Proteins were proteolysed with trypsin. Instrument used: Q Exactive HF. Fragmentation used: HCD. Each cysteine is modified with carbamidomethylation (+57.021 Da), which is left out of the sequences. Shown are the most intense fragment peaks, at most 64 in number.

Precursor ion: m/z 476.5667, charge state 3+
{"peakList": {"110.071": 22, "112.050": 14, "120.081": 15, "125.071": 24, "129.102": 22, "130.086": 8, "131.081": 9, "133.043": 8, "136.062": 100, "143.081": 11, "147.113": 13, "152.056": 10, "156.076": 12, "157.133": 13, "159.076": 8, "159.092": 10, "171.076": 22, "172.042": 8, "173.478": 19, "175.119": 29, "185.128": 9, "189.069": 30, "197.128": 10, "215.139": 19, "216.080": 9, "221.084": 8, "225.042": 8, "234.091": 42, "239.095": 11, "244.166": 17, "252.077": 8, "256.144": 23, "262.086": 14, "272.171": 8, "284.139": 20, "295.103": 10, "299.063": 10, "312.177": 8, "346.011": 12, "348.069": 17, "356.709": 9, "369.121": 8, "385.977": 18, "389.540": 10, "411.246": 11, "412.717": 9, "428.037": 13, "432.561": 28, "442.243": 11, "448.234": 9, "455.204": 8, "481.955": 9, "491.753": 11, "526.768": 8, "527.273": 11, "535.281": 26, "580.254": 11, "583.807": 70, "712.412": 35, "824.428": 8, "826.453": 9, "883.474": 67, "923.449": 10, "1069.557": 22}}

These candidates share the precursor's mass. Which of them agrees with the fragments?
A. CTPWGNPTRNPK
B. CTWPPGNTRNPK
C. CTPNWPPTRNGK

A fits best. The b and y ion matches total 11 for A, 6 for B and 5 for C.

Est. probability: 0.99
Fragment assignments: 147.113 [y1] | 244.166 [y2] | 712.412 [y6] | 356.709 [y6++] | 826.453 [y7] | 883.474 [y8] | 442.243 [y8++] | 1069.557 [y9] | 535.281 [y9++] | 583.807 [y10++] | 389.540 [y10+++] | 262.086 [b2] | 129.102 [y1-H2O] | 130.086 [y1-NH3] | 526.768 [y9-NH3++] | 133.043 [a1] | 234.091 [a2] | 455.204 [int. PWGN] | 159.092 [imm(W)]